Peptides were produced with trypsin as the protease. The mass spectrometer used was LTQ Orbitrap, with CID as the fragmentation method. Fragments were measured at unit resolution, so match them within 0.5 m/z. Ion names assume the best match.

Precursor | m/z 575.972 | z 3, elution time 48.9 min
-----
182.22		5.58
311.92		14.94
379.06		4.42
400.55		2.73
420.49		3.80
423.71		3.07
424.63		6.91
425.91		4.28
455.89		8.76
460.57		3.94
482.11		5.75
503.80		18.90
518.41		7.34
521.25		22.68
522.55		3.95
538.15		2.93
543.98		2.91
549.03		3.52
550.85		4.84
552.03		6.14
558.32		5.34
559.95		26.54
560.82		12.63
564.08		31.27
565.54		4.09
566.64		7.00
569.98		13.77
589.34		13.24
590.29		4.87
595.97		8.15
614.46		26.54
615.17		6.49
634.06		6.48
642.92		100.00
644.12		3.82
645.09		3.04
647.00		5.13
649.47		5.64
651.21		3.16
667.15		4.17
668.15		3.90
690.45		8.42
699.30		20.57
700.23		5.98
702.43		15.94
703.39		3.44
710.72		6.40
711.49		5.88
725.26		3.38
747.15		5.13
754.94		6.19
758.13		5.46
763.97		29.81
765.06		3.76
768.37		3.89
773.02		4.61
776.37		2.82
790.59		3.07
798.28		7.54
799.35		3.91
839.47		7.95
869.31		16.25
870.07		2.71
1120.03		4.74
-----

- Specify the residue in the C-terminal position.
  That is arginine (R).

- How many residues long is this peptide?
  The peptide is 16 residues long.

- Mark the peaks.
  y4 = 518.41; y5 +A = 589.34; y6 +L = 702.43; y7 +H = 839.47; y8 2+ +A = 455.89; y9 2+ +M = 521.25; y11 2+ +SV = 614.46; y12 2+ +G = 642.92; y13 2+ +L = 699.30; y14 2+ +E = 763.97; b15 2+ = 776.37; y13-H2O 2+ = 690.45; b9-H2O = 869.31; b12-H2O 2+ = 595.97; b10-H2O 2+ or y14-H2O 3+ = 503.80; y5 iso1 = 590.29; y6 iso1 = 703.39

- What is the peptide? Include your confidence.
  QAELGSVMAHLAETLR
Posterior probability: 99%

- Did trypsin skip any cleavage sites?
  No missed sites.

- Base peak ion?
  m/z 642.92 corresponds to y12 2+, i.e. the last 12 residues (GSVMAHLAETLR), charge 2+.

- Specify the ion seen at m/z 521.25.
  m/z 521.25 is assigned as y9 2+, that is, the last 9 residues (MAHLAETLR), charge 2+.